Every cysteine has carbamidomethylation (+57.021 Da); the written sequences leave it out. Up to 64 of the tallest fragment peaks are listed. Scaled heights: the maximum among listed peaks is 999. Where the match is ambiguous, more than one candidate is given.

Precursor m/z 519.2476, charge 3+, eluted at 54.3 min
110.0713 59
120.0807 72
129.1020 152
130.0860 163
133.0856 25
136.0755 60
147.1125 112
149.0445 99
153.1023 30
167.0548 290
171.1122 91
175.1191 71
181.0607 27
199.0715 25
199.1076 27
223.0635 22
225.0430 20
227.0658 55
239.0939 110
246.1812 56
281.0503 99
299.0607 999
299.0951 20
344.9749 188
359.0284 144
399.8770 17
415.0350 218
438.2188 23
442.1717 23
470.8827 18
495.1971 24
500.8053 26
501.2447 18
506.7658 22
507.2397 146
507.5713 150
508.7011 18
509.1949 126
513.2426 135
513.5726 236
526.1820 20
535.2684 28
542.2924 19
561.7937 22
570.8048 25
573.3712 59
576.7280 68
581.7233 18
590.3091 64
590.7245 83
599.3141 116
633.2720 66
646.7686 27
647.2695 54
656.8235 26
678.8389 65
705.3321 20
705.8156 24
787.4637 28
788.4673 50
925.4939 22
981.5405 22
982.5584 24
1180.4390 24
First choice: QDDGGAPILEYIVK plus a calcium ion in place of two protons (+37.947 Da), site not determined
How sure: high
From protein: Neural cell adhesion molecule 2 (Ncam2, O35136)
Assignments: 147.1125 -> y1, 246.1812 -> y2, 542.2924 -> y9 2+, 570.8048 -> y10 2+, 599.3141 -> y11 2+, 399.8770 -> y11 3+, 656.8235 -> y12 2+, 438.2188 -> y12 3+, 129.1020 -> y1-H2O, 130.0860 -> y1-NH3, 561.7937 -> y10-H2O 2+, 590.3091 -> y11-H2O 2+, 705.3321 -> y13-H2O 2+, 227.0658 -> b2-NH3, 526.1820 -> b6-H2O, 1180.4390 -> b11-NH3, 513.2426 -> parent-H2O 3+, 513.5726 -> parent-NH3 3+, 136.0755 -> Imm-Y

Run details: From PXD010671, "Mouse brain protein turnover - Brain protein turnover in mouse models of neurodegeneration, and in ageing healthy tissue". Material from Mus musculus was analysed. Conditions of this sample: medium: heavy lysine (13C6-lysine) diet. The digestion used trypsin. Which instrument and fragmentation? Q Exactive and HCD.